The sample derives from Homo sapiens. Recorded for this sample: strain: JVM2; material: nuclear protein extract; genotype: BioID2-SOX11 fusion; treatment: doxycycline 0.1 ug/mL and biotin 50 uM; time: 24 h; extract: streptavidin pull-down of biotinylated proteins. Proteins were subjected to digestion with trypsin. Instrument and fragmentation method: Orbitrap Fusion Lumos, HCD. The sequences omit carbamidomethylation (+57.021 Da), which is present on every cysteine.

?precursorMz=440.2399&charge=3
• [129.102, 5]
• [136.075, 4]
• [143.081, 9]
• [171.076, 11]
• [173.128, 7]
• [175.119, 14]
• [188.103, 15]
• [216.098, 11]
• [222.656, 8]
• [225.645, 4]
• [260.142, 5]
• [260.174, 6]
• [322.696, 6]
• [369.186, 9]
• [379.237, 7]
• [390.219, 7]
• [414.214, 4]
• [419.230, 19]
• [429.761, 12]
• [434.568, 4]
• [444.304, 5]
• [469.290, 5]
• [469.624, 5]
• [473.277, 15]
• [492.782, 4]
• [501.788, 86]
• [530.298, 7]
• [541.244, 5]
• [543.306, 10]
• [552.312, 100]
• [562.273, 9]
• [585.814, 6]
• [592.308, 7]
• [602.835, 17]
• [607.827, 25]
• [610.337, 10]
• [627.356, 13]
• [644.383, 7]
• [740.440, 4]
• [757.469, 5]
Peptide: NTTGSTIAEIRR
Match probability: 99%
Modifications: none; Molecular formula: C53H95N19O20; Mass error: -1.7 ppm; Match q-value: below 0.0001; Protein match: MYND-type zinc finger-containing chromatin reader ZMYND8 (ZMYND8, Q9ULU4); Protein positions: 951-962
Matched peaks: {"175.119": "y1", "444.304": "y3", "222.656": "y3(2+)", "644.383": "y5", "322.696": "y5(2+)", "757.469": "y6", "379.237": "y6(2+)", "429.761": "y7(2+)", "473.277": "y8(2+)", "501.788": "y9(2+)", "552.312": "y10(2+)", "602.835": "y11(2+)", "216.098": "b2", "627.356": "y5-NH3", "740.440": "y6-NH3", "492.782": "y9-H2O(2+)", "543.306": "y10-H2O(2+)", "188.103": "a2", "434.568": "prec-NH3(3+)"}